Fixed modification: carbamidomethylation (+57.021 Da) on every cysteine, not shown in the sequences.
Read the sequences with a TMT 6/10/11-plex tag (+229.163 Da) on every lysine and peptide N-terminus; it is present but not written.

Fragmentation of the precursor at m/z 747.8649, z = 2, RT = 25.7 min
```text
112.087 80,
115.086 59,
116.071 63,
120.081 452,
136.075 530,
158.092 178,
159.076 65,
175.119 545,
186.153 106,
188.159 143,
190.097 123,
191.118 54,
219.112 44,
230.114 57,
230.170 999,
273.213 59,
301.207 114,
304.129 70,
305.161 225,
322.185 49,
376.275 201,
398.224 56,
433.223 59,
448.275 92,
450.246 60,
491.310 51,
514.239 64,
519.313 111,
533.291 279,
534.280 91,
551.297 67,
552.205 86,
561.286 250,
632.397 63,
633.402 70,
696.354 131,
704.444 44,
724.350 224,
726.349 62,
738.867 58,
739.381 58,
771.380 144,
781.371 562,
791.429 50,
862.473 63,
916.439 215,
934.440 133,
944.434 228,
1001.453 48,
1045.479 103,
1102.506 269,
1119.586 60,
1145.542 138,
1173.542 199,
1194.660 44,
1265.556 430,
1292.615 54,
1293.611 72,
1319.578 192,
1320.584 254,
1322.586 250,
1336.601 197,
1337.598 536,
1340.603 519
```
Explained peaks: 175.119 (y(1)), 322.185 (y(2)), 450.246 (y(4)), 551.297 (y(5)), 771.380 (y(7)), 934.440 (y(8)), 398.224 (b(2)), 561.286 (b(3)), 724.350 (b(4)), 781.371 (b(5)), 944.434 (b(6)), 1045.479 (b(7)), 1102.506 (b(8)), 1173.542 (b(9)), 158.092 (y(1)-NH3), 305.161 (y(2)-NH3), 433.223 (y(4)-NH3), 916.439 (y(8)-H2O), 533.291 (a(3)), 696.354 (a(4)), 1145.542 (a(9)), 159.076 (int TG), 191.118 (int AF-CO), 219.112 (int AF), 230.114 (int TGA), 112.087 (imm R-NH3), 120.081 (imm F), 136.075 (imm Y), 230.170 (whole tag)
Match: E(-18.01)GYYGYTGAFR (strong, 85%)
Calculated mass: 1493.7142 Da
Mass error: +0.7 ppm
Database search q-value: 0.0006
Taxon: Homo sapiens
Observed mass: 1493.715 Da

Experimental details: organism=Homo sapiens. Recorded for this sample: material: vitreous humor. enzyme=trypsin. Fragment spectra were generated by HCD and measured on Orbitrap Exploris 480.